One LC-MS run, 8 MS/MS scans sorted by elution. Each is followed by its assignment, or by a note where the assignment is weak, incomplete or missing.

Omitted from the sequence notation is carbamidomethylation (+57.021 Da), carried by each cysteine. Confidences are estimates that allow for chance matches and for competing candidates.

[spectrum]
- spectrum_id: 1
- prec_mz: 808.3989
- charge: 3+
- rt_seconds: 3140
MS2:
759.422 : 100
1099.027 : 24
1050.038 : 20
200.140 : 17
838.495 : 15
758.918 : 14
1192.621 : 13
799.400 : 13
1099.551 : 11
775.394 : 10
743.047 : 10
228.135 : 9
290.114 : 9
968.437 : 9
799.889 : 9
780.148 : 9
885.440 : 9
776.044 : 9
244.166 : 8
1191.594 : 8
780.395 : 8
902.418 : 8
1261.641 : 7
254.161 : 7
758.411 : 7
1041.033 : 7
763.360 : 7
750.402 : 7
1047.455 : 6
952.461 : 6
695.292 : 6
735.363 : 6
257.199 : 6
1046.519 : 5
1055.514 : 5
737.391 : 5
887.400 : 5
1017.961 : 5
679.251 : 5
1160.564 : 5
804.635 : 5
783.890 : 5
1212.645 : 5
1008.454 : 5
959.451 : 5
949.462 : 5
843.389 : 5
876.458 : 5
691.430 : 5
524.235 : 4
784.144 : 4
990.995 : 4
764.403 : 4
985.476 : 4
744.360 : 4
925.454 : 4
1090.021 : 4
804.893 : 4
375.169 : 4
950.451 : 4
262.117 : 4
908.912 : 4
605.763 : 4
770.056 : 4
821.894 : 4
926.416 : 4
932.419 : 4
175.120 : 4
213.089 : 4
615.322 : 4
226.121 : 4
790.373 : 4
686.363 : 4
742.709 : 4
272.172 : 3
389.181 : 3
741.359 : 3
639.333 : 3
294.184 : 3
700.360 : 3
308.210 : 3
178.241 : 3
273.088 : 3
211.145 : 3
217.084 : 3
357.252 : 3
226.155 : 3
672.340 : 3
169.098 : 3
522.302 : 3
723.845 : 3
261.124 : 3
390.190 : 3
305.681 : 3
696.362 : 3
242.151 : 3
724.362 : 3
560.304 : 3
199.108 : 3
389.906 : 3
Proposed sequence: RPVPAGLFPYNYPSS(ph)PTVHDK picked at isotope +1 0.35 / RPVPAGLFPYNYPS(ph)SPTVHDK picked at isotope +1 0.10 / other 0.55
Interpreted peaks under the best match:
* 254.161 = b_2
* 524.235 = y_9 2+
* 605.763 = y_10 2+
* 691.430 = b_7
* 696.362 = y_6
* 775.394 = precursor-H3PO4 3+
* 780.395 = b_14 2+
* 838.495 = b_8
* 949.462 = y_9-H3PO4
* 1047.455 = y_9
* 1212.645 = b_11

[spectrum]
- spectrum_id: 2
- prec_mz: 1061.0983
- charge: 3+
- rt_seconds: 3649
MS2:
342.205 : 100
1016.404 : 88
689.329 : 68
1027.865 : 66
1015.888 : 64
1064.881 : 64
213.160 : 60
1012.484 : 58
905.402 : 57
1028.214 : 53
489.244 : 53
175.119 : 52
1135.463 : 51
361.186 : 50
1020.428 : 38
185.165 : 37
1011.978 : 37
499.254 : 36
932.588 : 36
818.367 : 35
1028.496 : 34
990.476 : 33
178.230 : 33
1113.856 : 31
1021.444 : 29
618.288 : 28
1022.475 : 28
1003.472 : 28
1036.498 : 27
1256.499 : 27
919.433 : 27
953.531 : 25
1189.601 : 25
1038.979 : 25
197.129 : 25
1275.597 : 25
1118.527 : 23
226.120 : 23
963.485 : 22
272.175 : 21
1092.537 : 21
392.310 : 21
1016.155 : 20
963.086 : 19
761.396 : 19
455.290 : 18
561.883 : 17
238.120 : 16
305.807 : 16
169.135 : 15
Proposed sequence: LVELPVSSQPS(ph)AEDS(ph)DTEDDSEAEQGER picked at isotope +2 0.35 / LVELPVSSQPSAEDS(ph)DT(ph)EDDSEAEQGER picked at isotope +2 0.35 / LVELPVSSQPS(ph)AEDSDT(ph)EDDSEAEQGER picked at isotope +2 0.15 / other 0.15
Interpreted peaks under the best match:
* 169.135 = PV-CO internal
* 175.119 = y_1
* 185.165 = a_2
* 197.129 = PV internal
* 213.160 = b_2
* 226.120 = QP internal
* 342.205 = b_3
* 361.186 = y_3
* 455.290 = b_4
* 489.244 = y_4
* 499.254 = PVSSQ internal
* 618.288 = y_5
* 689.329 = y_6
* 818.367 = y_7
* 905.402 = y_8
* 953.531 = b_9
* 1020.428 = y_9
* 1064.881 = y_19-H3PO4 2+
* 1135.463 = y_10

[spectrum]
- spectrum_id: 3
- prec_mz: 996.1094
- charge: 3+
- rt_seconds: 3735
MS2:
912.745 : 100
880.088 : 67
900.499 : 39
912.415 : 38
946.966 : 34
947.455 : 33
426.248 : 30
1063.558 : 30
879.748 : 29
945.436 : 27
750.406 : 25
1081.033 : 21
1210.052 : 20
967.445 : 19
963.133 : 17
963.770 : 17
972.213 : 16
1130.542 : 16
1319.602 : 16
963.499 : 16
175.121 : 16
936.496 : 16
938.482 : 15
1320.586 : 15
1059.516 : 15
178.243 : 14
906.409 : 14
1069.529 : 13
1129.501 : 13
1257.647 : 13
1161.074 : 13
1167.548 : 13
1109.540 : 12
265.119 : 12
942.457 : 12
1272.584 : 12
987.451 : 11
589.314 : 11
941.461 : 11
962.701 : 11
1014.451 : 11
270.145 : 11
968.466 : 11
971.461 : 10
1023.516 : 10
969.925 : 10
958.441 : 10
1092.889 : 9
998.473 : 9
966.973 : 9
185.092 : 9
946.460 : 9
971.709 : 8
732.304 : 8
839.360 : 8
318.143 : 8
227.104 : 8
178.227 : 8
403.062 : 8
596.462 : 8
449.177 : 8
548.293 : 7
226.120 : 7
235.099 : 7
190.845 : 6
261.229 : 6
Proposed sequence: YSPGYCSSDSPLDS(ph)PTKYPTLYPPGR picked at isotope +1 0.65 / YSPGYCSSDSPLDSPT(ph)KYPTLYPPGR picked at isotope +1 0.15 / other 0.20
Interpreted peaks under the best match:
* 175.121 = y_1
* 426.248 = y_4
* 589.314 = y_5
* 900.499 = y_8
* 912.415 = y_24 3+
* 912.745 = y_24 3+ iso1
* 941.461 = y_16 2+
* 963.133 = precursor-H3PO4 3+
* 1063.558 = y_9
* 1319.602 = y_23 2+

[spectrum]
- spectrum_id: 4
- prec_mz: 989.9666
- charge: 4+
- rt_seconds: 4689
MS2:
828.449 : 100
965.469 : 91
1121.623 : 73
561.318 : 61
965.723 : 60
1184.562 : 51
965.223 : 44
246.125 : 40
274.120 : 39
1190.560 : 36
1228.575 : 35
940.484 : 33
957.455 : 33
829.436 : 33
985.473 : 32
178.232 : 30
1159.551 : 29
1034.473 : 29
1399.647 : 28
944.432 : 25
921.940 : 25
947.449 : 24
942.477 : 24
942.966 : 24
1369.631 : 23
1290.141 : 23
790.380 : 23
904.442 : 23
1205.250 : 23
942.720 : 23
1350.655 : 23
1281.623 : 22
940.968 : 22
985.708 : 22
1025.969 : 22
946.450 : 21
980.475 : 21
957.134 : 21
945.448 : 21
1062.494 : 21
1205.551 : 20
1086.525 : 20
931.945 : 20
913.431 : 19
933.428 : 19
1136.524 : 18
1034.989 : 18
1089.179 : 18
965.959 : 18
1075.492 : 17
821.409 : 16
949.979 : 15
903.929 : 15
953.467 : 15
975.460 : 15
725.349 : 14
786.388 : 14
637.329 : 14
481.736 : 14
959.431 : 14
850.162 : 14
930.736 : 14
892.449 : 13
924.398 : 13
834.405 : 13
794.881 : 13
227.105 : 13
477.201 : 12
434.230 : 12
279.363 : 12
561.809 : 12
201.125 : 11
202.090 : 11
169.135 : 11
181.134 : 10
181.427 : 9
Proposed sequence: SWASLFHDSKPSASSPMAYVETKCS(ph)PPVPSPLASEK picked at isotope +1 0.65 / SWASLFHDSKPSASSPMAY(ph)VETKCSPPVPSPLASEK picked at isotope +1 0.15 / SWASLFHDSKPSASSPMAYVET(ph)KCSPPVPSPLASEK picked at isotope +1 0.10
Interpreted peaks under the best match:
* 246.125 = a_2
* 274.120 = b_2
* 434.230 = y_4
* 561.318 = y_11 2+
* 794.881 = b_15 2+
* 828.449 = y_8
* 834.405 = b_16-H2O 2+
* 903.929 = y_16 2+
* 944.432 = b_8
* 953.467 = y_17 2+
* 965.223 = precursor-H3PO4 4+
* 965.469 = precursor-H3PO4 4+ iso1
* 965.723 = precursor-H3PO4 4+ iso2
* 985.473 = precursor-NH3 4+
* 1025.969 = b_19 2+
* 1034.989 = y_18 2+
* 1075.492 = b_20 2+
* 1121.623 = y_11
* 1159.551 = b_10
* 1184.562 = y_21 2+
* 1190.560 = b_22 2+
* 1350.655 = y_13-H3PO4

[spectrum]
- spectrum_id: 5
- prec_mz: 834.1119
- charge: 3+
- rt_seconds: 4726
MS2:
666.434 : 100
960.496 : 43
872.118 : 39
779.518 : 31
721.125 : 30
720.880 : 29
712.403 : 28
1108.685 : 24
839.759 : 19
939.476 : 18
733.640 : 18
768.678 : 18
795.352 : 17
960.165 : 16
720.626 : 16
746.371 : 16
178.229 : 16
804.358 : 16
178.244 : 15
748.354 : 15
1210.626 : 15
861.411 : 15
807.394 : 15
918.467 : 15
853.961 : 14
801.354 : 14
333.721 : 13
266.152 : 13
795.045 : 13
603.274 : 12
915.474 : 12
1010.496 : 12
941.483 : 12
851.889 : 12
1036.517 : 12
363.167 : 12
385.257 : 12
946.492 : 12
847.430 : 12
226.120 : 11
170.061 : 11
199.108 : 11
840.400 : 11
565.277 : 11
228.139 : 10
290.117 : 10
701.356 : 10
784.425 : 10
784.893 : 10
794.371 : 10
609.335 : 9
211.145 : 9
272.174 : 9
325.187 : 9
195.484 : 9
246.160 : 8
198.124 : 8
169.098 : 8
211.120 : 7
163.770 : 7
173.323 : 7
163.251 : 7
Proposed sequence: ARPAAQSSTS(ph)PASVDTLLPALPLR picked at isotope +1 0.50 / ARPAAQS(ph)STSPASVDTLLPALPLR picked at isotope +1 0.15 / ARPAAQSS(ph)TSPASVDTLLPALPLR picked at isotope +1 0.15 / ARPAAQSST(ph)SPASVDTLLPALPLR picked at isotope +1 0.10
Interpreted peaks under the best match:
* 211.120 = b_2-NH3
* 333.721 = y_6 2+
* 385.257 = y_3
* 603.274 = b_12 2+
* 666.434 = y_6
* 779.518 = y_7
* 795.352 = b_16-H2O 2+
* 804.358 = b_16 2+
* 851.889 = b_17-H2O 2+
* 939.476 = b_10-H3PO4
* 1036.517 = b_11-H3PO4
* 1108.685 = y_10

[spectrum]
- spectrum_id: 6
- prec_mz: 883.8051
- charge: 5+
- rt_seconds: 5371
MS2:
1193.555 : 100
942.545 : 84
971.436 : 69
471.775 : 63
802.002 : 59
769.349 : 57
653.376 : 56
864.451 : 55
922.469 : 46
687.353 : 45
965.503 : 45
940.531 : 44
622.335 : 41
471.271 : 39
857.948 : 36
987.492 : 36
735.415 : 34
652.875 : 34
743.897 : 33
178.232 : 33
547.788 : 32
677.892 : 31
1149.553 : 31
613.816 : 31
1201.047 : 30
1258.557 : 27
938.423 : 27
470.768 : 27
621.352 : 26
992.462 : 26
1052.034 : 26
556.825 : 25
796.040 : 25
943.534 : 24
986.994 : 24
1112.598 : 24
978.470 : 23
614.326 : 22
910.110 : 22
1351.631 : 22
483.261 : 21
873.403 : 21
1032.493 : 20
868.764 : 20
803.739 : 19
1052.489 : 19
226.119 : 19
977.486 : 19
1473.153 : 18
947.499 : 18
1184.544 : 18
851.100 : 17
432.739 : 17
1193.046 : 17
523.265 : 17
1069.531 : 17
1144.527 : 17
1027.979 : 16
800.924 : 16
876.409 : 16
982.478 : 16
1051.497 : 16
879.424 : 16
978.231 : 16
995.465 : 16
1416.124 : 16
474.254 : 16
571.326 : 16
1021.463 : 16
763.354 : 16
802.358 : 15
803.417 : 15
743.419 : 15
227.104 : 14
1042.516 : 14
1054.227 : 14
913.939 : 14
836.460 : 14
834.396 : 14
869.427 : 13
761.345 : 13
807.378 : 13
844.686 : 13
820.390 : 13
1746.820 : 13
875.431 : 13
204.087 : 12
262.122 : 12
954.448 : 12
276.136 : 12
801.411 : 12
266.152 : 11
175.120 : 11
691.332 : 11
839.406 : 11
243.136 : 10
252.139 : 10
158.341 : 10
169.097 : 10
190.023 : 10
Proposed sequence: RPPGDVLETFNFLENADDS(ph)DEEENDMIEGIPEGKDKLR picked at isotope +1 0.65 / RPPGDVLETFNFLEN(deam)ADDS(ph)DEEENDMIEGIPEGKDKLR 0.30
Interpreted peaks under the best match:
* 175.120 = y_1
* 432.739 = b_8 2+
* 471.775 = y_8 2+
* 474.254 = b_9-H2O 2+
* 483.261 = b_9 2+
* 523.265 = b_5
* 547.788 = b_10-H2O 2+
* 556.825 = y_10 2+
* 613.816 = b_11 2+
* 621.352 = y_11 2+
* 622.335 = b_6
* 677.892 = y_12 2+
* 687.353 = b_12 2+
* 735.415 = b_7
* 743.419 = y_13 2+
* 743.897 = b_13 2+
* 800.924 = y_14 2+
* 857.948 = y_15 2+
* 864.451 = b_8
* 922.469 = y_16 2+
* 942.545 = y_8
* 947.499 = b_9-H2O
* 965.503 = b_9
* 978.470 = y_17-NH3 2+
* 986.994 = y_17 2+
* 987.492 = y_17 2+ iso1
* 1042.516 = y_18-H2O 2+
* 1051.497 = y_18 2+
* 1112.598 = b_10
* 1201.047 = y_21-H3PO4 2+
* 1258.557 = y_22-H3PO4 2+
* 1416.124 = b_25-H3PO4 2+

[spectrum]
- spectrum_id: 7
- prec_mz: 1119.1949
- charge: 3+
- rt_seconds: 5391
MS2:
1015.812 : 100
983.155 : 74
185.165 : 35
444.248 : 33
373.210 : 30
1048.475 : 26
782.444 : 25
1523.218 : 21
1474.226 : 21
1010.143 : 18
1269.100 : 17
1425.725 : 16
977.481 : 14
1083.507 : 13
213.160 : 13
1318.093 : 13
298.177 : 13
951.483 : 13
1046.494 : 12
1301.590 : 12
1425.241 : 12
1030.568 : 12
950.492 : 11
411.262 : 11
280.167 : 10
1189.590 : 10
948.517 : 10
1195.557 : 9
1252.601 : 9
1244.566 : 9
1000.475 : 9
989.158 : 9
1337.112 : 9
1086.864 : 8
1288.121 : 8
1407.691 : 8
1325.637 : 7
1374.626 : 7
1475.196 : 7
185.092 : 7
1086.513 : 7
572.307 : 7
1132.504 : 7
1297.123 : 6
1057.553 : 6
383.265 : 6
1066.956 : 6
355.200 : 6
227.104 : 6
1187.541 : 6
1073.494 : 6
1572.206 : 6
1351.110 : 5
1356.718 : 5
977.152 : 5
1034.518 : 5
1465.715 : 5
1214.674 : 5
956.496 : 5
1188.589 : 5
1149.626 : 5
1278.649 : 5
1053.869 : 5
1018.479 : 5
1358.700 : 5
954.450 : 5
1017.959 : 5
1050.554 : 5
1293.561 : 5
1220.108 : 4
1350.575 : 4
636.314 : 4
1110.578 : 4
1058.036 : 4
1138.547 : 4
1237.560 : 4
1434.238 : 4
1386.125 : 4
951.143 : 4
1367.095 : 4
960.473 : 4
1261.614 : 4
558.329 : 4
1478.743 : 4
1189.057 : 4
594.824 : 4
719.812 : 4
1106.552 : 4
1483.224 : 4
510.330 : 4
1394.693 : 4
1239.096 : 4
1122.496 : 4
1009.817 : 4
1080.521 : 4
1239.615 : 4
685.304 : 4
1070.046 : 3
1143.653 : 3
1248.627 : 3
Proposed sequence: IVPSLLFNLQHVEEAES(ph)RS(ph)PS(ph)PLQAPEK 0.85 / other 0.15
Interpreted peaks:
* 185.165 = a_2
* 213.160 = b_2
* 280.167 = PSL-H2O internal
* 298.177 = PSL internal
* 355.200 = y_3-H2O
* 373.210 = y_3
* 411.262 = PSLL internal
* 444.248 = y_4
* 510.330 = b_5
* 558.329 = PSLLF internal
* 572.307 = y_5
* 636.314 = y_11-H3PO4 2+
* 685.304 = y_11 2+
* 719.812 = y_12-H3PO4 2+
* 782.444 = y_7
* 948.517 = y_9-H3PO4
* 1046.494 = y_9
* 1048.475 = y_26 3+
* 1066.956 = y_18-H3PO4 2+
* 1106.552 = b_19-H3PO4 2+
* 1187.541 = y_20-H3PO4 2+
* 1195.557 = b_20-NH3 2+
* 1244.566 = y_21-H3PO4 2+
* 1318.093 = y_22-H3PO4 2+
* 1374.626 = y_23-H3PO4 2+
* 1523.218 = y_26-H3PO4 2+
* 1572.206 = y_26 2+

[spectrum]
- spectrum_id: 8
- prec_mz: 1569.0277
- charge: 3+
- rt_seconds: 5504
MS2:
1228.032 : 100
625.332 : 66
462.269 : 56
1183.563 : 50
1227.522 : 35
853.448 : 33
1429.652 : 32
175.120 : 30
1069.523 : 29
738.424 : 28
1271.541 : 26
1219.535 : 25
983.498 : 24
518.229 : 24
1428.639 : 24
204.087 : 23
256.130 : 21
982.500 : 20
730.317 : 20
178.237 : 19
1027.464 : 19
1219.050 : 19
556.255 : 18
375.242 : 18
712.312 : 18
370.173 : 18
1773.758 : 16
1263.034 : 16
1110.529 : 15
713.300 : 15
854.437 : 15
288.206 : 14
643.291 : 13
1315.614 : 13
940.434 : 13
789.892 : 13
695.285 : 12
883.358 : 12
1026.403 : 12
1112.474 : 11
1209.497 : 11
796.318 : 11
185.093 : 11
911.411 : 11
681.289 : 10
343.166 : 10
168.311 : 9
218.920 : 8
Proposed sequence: SPANWSSPLT(ph)SPTNTSQNTLSPSAFDYDTENMNSEDIYSSLR 0.90
Interpreted peaks:
* 175.120 = y_1
* 185.093 = b_2
* 256.130 = b_3
* 288.206 = y_2
* 370.173 = b_4
* 375.242 = y_3
* 462.269 = y_4
* 518.229 = PSAFD internal
* 556.255 = b_5
* 625.332 = y_5
* 643.291 = b_6
* 681.289 = PSAFDY internal
* 712.312 = b_7-H2O
* 713.300 = b_7-NH3
* 730.317 = b_7
* 738.424 = y_6
* 853.448 = y_7
* 982.500 = y_8
* 983.498 = y_8 iso1
* 1069.523 = y_9
* 1110.529 = b_11-H3PO4
* 1183.563 = y_10
* 1227.522 = y_21 2+
* 1228.032 = y_21 2+ iso1
* 1428.639 = y_12
* 1429.652 = y_12 iso1
* 1773.758 = y_15

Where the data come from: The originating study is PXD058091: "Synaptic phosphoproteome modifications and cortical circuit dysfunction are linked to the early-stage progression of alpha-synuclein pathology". Sample organism: Mus musculus. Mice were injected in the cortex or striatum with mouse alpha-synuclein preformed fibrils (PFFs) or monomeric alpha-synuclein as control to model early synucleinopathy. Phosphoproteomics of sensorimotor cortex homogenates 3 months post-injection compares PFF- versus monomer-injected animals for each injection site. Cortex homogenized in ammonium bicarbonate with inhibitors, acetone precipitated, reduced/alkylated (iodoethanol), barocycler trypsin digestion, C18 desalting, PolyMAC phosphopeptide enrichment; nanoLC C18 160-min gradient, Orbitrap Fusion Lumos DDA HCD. The sample: strain: C57; material: sensorimotor cortex homogenate; treatment: alpha-synuclein preformed fibrils; time: 3 months post-injection; extract: phosphopeptide enrichment (PolyMAC). Digestion of the proteins employed trypsin. Recorded with HCD fragmentation (instrument: Orbitrap Fusion Lumos).